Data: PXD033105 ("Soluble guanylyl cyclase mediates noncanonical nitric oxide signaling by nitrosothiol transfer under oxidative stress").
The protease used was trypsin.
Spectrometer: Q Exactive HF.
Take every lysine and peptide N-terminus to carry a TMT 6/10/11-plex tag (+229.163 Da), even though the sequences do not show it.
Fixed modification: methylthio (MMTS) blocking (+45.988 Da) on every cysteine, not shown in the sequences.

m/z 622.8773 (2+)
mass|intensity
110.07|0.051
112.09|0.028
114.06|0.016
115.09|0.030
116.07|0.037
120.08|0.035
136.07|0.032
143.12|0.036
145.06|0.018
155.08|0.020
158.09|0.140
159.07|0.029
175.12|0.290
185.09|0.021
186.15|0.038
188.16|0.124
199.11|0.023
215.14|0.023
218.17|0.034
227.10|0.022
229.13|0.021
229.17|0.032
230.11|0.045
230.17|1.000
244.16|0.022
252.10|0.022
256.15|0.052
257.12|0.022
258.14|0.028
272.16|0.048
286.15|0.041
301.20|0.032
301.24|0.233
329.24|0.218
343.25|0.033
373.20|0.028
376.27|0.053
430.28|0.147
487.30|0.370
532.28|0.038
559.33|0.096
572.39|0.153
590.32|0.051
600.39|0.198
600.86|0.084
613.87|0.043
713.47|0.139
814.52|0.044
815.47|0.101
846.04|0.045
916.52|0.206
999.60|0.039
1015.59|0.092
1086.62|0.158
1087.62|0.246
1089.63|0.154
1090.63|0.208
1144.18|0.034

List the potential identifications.
VTGIITQGAR [99%]

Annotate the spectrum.
175.12 -> y1 | 532.28 -> y5 | 815.47 -> y8 | 916.52 -> y9 | 329.24 -> b1 | 430.28 -> b2 | 487.30 -> b3 | 600.39 -> b4 | 713.47 -> b5 | 814.52 -> b6 | 999.60 -> b8 | 158.09 -> y1-NH3 | 229.13 -> y2-NH3 | 286.15 -> y3-NH3 | 301.24 -> a1 | 572.39 -> a4 | 613.87 -> precursor-H2O^2 | 159.07 -> int. TG | 215.14 -> int. IT | 230.11 -> int. TQ | 257.12 -> int. QGA | 272.16 -> int. TGI | 112.09 -> imm(R-NH3) | 230.17 -> tag ion